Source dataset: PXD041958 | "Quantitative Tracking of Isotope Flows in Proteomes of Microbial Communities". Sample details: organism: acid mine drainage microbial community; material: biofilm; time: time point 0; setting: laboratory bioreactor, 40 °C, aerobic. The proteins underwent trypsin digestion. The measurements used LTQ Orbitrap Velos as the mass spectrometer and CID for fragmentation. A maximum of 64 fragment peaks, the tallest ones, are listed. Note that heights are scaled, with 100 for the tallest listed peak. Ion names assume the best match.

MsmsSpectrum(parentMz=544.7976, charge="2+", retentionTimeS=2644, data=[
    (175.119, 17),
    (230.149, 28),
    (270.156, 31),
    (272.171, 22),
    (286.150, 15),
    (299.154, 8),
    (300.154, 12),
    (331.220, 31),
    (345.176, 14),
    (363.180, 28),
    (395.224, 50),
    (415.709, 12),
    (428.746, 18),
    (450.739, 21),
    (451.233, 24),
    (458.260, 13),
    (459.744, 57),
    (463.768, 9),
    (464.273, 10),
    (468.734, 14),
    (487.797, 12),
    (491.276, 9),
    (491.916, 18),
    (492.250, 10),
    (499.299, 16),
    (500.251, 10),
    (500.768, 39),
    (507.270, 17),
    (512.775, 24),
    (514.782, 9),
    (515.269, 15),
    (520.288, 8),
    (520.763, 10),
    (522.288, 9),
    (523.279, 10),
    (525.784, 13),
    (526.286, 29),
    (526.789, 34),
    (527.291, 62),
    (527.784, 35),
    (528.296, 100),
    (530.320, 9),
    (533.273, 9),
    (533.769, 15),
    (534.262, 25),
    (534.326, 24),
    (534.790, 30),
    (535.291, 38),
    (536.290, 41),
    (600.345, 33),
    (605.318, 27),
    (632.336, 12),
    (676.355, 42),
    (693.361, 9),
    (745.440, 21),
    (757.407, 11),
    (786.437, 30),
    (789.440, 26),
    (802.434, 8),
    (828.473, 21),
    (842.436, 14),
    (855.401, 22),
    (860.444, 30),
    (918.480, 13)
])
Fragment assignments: y1 at 175.119; b3 at 300.154; y3 at 363.180; y7++ at 395.224; y8-H2O++ at 450.739; y8-NH3++ at 451.233; y8++ at 459.744; y4 at 491.276; y5 at 605.318; y6 at 676.355; y7 at 789.440; y8 at 918.480
Peptide call: GIELANKGMR
Est. probability: 0.99
Modified residues: none
Monoisotopic mass: 1087.5808 Da
Precursor mass error: -0.2 ppm
Bonds covered: 7 of 9
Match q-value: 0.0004
Residues the ladder does not order: G1-I2, G8-M9